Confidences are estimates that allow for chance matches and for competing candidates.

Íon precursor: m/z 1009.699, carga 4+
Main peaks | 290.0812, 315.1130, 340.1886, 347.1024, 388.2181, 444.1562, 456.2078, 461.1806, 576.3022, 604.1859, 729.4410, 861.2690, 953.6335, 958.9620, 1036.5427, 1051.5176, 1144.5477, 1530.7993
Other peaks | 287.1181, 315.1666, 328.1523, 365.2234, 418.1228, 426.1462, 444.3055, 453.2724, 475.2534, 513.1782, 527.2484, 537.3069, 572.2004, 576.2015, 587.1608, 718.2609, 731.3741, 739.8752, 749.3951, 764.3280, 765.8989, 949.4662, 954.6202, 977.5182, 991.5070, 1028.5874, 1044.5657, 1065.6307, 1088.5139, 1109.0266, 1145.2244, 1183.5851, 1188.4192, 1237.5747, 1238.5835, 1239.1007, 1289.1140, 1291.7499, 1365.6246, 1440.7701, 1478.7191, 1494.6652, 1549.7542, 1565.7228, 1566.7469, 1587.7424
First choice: C[Carbamidomethyl]EGPC[Carbamidomethyl]PC[Carbamidomethyl]PTEQAATSTADGKPETC[Carbamidomethyl]TGQDLADLGDRLR selected as M+1
P(correct): 0.90
Modifications: carbamidomethylation on C1, carbamidomethylation on C5, carbamidomethylation on C7 and carbamidomethylation on C24 | Backbone bonds with an ion: 15 of 36 | Species: Homo sapiens
Peak identities:
604.1859: b5
315.1130: int GPC[Carbamidomethyl]
347.1024: b3
729.4410: y6
290.0812: b2
958.9620: y17^2
861.2690: b7
1051.5176: y19^2
1144.5477: y21^2
456.2078: int PTEQ
444.1562: b4
444.3055: y3
1109.0266: y20^2
1238.5835: y23^2
527.2484: int PTEQA
1587.7424: y30^2
1028.5874: y9
1289.1140: y24^2
1188.4192: b10
426.1462: b4-H2O
328.1523: int PTE
418.1228: int C[Carbamidomethyl]PC[Carbamidomethyl]
365.2234: y6^2
Another precursor seems to contribute: IPEISIQDM[Oxidation]TAQVTSPSGK (2+, m/z 1009.51): b3 340.1886, y4 388.2181, b4 453.2724, y5 475.2534, y6 576.3022, y12 1237.5747, y13 1365.6246, y14 1478.7191

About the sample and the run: Sample from Homo sapiens. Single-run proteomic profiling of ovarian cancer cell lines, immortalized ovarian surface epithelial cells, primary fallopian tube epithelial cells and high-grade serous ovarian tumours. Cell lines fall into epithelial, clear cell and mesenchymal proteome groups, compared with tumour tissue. Digestion protease: trypsin. Tandem mass spectra were obtained by HCD.